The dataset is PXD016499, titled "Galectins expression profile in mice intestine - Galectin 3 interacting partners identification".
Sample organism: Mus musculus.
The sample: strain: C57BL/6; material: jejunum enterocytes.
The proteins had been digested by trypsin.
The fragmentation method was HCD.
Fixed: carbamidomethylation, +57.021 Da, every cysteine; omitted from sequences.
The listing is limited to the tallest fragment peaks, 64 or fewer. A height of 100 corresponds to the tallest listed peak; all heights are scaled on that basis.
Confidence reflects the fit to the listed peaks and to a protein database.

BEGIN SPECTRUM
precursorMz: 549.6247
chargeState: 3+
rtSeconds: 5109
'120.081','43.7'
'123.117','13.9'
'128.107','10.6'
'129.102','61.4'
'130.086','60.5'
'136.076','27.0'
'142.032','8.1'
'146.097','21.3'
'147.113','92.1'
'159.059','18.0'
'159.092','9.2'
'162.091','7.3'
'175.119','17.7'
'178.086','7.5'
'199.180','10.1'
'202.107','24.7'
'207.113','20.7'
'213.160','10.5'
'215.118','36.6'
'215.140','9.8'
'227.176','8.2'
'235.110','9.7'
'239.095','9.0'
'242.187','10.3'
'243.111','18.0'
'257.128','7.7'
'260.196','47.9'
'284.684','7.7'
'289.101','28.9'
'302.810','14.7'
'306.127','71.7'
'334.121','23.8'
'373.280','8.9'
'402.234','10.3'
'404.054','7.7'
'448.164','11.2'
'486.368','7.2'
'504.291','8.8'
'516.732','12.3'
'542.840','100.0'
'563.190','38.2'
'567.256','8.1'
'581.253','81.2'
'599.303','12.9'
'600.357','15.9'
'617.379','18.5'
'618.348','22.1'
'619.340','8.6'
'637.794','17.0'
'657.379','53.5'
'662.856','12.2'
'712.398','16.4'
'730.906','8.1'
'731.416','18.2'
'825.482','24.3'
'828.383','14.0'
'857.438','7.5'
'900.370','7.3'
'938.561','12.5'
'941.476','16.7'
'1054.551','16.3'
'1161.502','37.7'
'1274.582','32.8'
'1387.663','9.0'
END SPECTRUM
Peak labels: immonium F at 120.081, y1-18 at 129.102, y1-17 at 130.086, y1 at 147.113, a1 at 159.059, internal LL-28 at 199.180, internal LL at 227.176, y2-18 at 242.187, y2 at 260.196, a2 at 306.127, b2 at 334.121, y3 at 373.280, b3 at 448.164, y4 at 486.368, b8^2 at 516.732, y9^2 at 542.840, b4 at 563.190, b9^2 at 581.253, y10^2 at 600.357, b10^2 at 637.794, y11^2 at 657.379, y12^2 at 730.906, b9 at 1161.502, b10 at 1274.582, b11 at 1387.663
Best match: (+26.02)-CFNDLRAEELLLK
Assignment confidence: very likely, 90%
Mods: an acetaldehyde adduct on the N-terminus; Monoisotopic mass: 1645.8498 Da; Share of listed intensity explained: 61%; Cleavages seen: 9 of 12; Protein match: Caspase-6 (Casp6, O08738); Position in protein: 70-82; Measured neutral mass: 1645.852 Da; Order not fixed by the main ion series: L5-E8